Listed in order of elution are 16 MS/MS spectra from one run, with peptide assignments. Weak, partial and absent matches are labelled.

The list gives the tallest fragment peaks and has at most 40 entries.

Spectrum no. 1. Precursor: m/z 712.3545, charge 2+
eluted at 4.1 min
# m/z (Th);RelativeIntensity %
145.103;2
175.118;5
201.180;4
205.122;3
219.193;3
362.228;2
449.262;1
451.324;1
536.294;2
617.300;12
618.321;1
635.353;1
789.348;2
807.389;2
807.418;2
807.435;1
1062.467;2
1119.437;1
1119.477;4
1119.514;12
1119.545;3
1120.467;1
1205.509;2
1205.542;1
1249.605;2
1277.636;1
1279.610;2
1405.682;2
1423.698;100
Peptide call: (+304.21)-GSSVGDAGGAADR
Assignment confidence: confident, 99%
Lower-ranked matches: -
Explained peaks: 175.118 = y(1); 617.300 = y(7); 789.348 = y(9); 1062.467 = y(12); 362.228 = b(1); 449.262 = b(2); 536.294 = b(3); 635.353 = b(4); 807.418 = b(6); 1249.605 = b(12); 1423.698 = p

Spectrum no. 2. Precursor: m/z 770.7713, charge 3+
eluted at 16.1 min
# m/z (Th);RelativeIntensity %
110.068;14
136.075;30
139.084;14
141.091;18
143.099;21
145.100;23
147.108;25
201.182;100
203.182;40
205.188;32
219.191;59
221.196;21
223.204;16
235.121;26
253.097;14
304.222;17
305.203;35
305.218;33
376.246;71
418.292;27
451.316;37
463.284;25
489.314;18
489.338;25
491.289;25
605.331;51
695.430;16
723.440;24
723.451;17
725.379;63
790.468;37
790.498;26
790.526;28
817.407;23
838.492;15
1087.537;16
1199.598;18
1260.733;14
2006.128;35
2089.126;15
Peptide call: (+304.21)-WNPDSPSK(+304.21)PELK(+304.21)
Assignment confidence: probable, 90%
Lower-ranked matches: -
Explained peaks: 451.316 = y(1); 790.498 = y(4); 491.289 = b(1); 605.331 = b(2); 817.407 = b(4); 695.430 = y(7)-NH3^2

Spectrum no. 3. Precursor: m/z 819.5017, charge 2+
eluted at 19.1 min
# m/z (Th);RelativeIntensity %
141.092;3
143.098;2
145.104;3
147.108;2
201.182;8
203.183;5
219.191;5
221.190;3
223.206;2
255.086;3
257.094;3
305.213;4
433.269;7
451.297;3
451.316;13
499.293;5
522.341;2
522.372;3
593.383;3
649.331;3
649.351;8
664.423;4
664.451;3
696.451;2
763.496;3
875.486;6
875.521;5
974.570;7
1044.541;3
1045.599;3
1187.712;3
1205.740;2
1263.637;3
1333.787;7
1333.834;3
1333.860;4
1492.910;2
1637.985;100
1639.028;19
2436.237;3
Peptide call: (+304.21)-QTDLLVAAAK(+304.21)
Assignment confidence: confident, 99%
Lower-ranked matches: -
Explained peaks: 451.316 = y(1); 593.383 = y(3); 664.423 = y(4); 763.496 = y(5); 1205.740 = y(9); 433.269 = b(1); 649.351 = b(3); 875.521 = b(5); 974.570 = b(6); 1045.599 = b(7); 1187.712 = b(9); 305.213 = cleaved tag

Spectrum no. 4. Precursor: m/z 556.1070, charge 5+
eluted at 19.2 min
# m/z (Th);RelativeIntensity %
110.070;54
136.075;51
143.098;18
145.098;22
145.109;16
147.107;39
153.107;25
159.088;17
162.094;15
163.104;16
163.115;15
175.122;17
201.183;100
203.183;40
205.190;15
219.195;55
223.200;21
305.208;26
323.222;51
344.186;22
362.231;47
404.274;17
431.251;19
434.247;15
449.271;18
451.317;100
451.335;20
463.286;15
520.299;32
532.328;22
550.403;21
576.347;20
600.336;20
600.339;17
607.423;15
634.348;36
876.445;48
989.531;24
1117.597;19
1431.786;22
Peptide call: (+304.21)-GTHFEIQVQPQDTVADVK(+304.21)R
Assignment confidence: probable, 90%
Lower-ranked matches: -
Explained peaks: 175.122 = y(1); 607.423 = y(2); 362.231 = b(1); 463.286 = b(2); 600.339 = b(3); 876.445 = b(5); 989.531 = b(6); 1117.597 = b(7); 110.070 = imm H

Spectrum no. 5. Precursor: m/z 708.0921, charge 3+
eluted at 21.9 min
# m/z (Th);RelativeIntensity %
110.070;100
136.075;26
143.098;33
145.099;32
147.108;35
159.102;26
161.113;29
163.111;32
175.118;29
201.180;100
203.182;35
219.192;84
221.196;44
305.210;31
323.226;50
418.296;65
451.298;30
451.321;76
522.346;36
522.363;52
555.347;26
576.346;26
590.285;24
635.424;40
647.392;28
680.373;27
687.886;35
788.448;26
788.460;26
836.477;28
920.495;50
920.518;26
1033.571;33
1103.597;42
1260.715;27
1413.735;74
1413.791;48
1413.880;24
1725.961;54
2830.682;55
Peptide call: (+304.21)-IHHNNLLNNILAK(+304.21)
Assignment confidence: confident, 99%
Lower-ranked matches: -
Explained peaks: 451.321 = y(1); 522.363 = y(2); 418.296 = b(1); 555.347 = b(2); 920.495 = b(5); 1033.571 = b(6); 1260.715 = b(8); 687.886 = b(9)^2; 836.477 = b(12)^2; 788.448 = b(4)-H2O; 110.070 = imm H; 305.210 = cleaved tag

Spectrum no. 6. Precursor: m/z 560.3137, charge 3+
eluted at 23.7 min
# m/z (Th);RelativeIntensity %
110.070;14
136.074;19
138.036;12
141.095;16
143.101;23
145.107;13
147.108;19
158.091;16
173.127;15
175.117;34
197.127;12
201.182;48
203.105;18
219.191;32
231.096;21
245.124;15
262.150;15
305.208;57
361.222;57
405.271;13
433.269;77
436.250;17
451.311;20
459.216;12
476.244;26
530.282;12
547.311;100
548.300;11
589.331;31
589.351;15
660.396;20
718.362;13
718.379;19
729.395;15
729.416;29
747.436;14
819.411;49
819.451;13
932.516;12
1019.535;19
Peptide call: (+304.21)-QNLSLTELDVSR
Assignment confidence: confident, 99%
Lower-ranked matches: -
Explained peaks: 175.117 = y(1); 262.150 = y(2); 361.222 = y(3); 476.244 = y(4); 589.331 = y(5); 718.379 = y(6); 819.411 = y(7); 932.516 = y(8); 1019.535 = y(9); 433.269 = b(1); 547.311 = b(2); 660.396 = b(3); 747.436 = b(4); 158.091 = y(1)-NH3; 245.124 = y(2)-NH3; 459.216 = y(4)-NH3; 530.282 = b(2)-NH3; 729.416 = b(4)-H2O; 405.271 = a(1); 231.096 = int(TE)

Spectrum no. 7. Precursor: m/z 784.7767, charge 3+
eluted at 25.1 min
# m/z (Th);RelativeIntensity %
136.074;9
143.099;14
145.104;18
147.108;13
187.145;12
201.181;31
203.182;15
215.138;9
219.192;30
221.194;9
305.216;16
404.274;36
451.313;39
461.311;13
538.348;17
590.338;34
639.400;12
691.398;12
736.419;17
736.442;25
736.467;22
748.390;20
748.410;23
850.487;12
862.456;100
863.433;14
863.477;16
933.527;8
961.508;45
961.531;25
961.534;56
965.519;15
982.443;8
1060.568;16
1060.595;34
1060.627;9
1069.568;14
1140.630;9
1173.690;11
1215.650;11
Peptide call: (+304.21)-VGETGNVVLTIDNPTSK(+304.21)
Assignment confidence: confident, 99%
Lower-ranked matches: -
Explained peaks: 451.313 = y(1); 538.348 = y(2); 639.400 = y(3); 736.442 = y(4); 850.487 = y(5); 965.519 = y(6); 404.274 = b(1); 461.311 = b(2); 590.338 = b(3); 691.398 = b(4); 748.410 = b(5); 862.456 = b(6); 961.531 = b(7); 1060.595 = b(8); 1173.690 = b(9); 933.527 = a(7); 187.145 = int(LT-CO); 215.138 = int(LT)

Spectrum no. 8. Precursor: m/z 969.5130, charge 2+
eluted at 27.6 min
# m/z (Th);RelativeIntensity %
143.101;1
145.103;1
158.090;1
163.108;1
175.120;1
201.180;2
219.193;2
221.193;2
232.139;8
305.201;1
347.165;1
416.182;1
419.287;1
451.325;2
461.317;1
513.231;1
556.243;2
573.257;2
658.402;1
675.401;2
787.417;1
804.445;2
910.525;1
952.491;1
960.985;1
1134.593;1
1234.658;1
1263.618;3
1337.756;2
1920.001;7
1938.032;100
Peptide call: (+304.21)-RVDELFSTIPEDGR
Assignment confidence: confident, 99%
Lower-ranked matches: -
Explained peaks: 175.120 = y(1); 232.139 = y(2); 347.165 = y(3); 573.257 = y(5); 1134.593 = y(10); 1263.618 = y(11); 461.317 = b(1); 675.401 = b(3); 804.445 = b(4); 158.090 = y(1)-NH3; 556.243 = y(5)-NH3; 787.417 = b(4)-NH3; 1234.658 = b(8)-H2O; 960.985 = p-NH3^2

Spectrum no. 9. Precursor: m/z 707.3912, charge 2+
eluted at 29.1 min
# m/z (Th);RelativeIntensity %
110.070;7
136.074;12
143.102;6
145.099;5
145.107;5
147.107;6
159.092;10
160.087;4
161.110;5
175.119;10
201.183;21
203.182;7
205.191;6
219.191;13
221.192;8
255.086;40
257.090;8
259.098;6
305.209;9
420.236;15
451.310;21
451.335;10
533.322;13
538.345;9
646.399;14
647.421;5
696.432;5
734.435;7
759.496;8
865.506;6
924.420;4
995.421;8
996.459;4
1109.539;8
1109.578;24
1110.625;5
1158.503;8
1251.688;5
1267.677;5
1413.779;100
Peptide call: (+304.21)-GSWFSGTVIR
Assignment confidence: possible, 60%
Lower-ranked matches: another sequence or form (possible, 40%)
Explained peaks: 175.119 = y(1); 1413.779 = p; 159.092 = imm W

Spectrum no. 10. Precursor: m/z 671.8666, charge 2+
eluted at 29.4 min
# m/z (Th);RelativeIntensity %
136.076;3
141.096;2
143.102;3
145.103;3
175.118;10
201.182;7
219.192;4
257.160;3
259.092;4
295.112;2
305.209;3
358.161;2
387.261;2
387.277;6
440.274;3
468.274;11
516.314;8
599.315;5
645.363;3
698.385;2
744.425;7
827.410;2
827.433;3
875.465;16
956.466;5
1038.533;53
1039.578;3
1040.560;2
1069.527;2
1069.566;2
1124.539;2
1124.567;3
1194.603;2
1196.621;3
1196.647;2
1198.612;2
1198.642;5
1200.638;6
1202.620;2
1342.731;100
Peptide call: (+304.21)-YMVEELVR
Assignment confidence: confident, 99%
Lower-ranked matches: -
Explained peaks: 175.118 = y(1); 387.277 = y(3); 516.314 = y(4); 645.363 = y(5); 744.425 = y(6); 875.465 = y(7); 468.274 = b(1); 599.315 = b(2); 698.385 = b(3); 827.433 = b(4); 956.466 = b(5); 1069.566 = b(6); 257.160 = y(2)-NH3; 440.274 = a(1); 1342.731 = p; 358.161 = int(VEE); 136.076 = imm Y

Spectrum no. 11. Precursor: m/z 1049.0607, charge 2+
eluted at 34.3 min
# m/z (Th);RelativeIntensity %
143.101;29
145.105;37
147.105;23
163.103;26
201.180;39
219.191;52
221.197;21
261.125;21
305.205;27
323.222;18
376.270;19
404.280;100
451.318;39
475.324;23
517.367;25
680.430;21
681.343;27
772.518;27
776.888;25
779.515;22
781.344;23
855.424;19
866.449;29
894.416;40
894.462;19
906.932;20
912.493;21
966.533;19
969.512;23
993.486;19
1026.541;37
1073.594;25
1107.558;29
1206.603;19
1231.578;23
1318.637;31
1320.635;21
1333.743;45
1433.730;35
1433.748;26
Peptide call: (+304.21)-VLYVSGEESLEQIGNR
Assignment confidence: probable, 90%
Lower-ranked matches: -
Explained peaks: 1231.578 = y(11); 1318.637 = y(12); 404.280 = b(1); 517.367 = b(2); 680.430 = b(3)

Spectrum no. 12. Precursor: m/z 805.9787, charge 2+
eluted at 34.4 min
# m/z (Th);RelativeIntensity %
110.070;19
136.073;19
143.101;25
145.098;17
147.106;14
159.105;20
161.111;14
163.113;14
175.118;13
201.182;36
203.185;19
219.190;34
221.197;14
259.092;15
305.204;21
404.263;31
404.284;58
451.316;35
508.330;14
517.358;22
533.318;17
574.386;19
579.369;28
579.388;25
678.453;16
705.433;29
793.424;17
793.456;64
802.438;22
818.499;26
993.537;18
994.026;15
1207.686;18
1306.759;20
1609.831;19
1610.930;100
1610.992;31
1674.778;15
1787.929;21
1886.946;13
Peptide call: (+304.21)-VIGMIPGMGK(+304.21)
Assignment confidence: confident, 99%
Lower-ranked matches: -
Explained peaks: 451.316 = y(1); 508.330 = y(2); 793.456 = y(5); 1207.686 = y(9); 404.284 = b(1); 517.358 = b(2); 574.386 = b(3); 705.433 = b(4); 818.499 = b(5)

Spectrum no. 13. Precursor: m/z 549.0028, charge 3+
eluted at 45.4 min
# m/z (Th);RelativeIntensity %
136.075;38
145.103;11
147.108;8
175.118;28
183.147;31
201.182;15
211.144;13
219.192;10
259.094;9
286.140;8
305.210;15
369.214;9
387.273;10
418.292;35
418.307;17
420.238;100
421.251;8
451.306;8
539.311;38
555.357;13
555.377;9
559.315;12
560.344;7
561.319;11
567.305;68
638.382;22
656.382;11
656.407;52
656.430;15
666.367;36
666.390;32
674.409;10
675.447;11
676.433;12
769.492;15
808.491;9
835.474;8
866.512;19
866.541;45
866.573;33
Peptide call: (+304.21)-DFVIPITGPLIR
Assignment confidence: confident, 99%
Lower-ranked matches: -
Explained peaks: 175.118 = y(1); 555.357 = y(5); 656.407 = y(6); 769.492 = y(7); 866.541 = y(8); 420.238 = b(1); 567.305 = b(2); 666.367 = b(3); 539.311 = a(2); 638.382 = a(3); 183.147 = int(IP-CO); 211.144 = int(IP); 369.214 = int(PITG); 305.210 = cleaved tag

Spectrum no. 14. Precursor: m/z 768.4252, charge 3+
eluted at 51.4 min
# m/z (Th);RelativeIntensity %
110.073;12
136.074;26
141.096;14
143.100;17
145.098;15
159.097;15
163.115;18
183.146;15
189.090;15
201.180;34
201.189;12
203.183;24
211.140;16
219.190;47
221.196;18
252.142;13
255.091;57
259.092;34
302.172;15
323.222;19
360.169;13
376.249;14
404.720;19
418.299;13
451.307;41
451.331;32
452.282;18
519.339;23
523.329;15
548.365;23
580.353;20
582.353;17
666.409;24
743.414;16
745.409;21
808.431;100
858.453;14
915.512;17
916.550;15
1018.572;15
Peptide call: (+304.21)-FAGNNPLEQLGLYMK(+304.21)
Assignment confidence: probable, 90%
Lower-ranked matches: -
Explained peaks: 582.353 = y(2); 745.409 = y(3); 915.512 = y(5); 452.282 = b(1); 808.431 = b(5); 1018.572 = b(7); 136.074 = imm Y

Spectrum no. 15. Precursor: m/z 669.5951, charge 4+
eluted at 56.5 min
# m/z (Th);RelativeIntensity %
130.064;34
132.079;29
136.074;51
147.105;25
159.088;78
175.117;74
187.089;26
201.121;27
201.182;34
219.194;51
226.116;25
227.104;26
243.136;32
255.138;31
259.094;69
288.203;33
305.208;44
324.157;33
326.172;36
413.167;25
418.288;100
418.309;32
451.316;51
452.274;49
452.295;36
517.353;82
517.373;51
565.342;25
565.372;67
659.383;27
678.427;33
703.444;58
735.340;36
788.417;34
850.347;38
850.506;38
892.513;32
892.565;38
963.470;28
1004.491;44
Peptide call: (+304.21)-LVWFPGAQPPEWLDGSMIGDR
Assignment confidence: probable, 90%
Lower-ranked matches: -
Explained peaks: 175.117 = y(1); 735.340 = y(7); 963.470 = y(9); 418.288 = b(1); 517.373 = b(2); 703.444 = b(3); 850.506 = b(4); 226.116 = int(PGA); 159.088 = imm W; 305.208 = cleaved tag

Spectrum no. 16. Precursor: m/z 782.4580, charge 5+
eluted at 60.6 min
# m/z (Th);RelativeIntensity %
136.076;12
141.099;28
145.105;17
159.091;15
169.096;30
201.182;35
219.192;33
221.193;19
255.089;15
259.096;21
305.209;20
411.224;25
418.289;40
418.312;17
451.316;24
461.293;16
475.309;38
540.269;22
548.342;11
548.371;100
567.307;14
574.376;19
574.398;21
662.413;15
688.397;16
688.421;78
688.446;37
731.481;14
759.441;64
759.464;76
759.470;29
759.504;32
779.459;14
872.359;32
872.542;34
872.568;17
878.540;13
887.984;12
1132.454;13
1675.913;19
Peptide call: (+304.21)-IGVNAIPAIEEVNIFK(+304.21)DDVVIQFLNPK(+304.21)
Assignment confidence: probable, 90%
Lower-ranked matches: -
Explained peaks: 451.316 = y(1); 548.371 = y(2); 662.413 = y(3); 418.289 = b(1); 475.309 = b(2); 574.376 = b(3); 688.421 = b(4); 759.464 = b(5); 872.542 = b(6); 305.209 = cleaved tag

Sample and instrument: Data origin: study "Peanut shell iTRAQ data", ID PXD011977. The sample was taken from Arachis hypogaea. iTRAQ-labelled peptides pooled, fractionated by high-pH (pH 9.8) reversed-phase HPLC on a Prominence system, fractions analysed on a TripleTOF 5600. Sample conditions: run type: fraction series; material: shell; extract: high-pH reversed-phase peptide fraction; itraq channels: mixed treatment conditions. Cleavage enzyme: trypsin. Instrument of acquisition: TripleTOF 5600.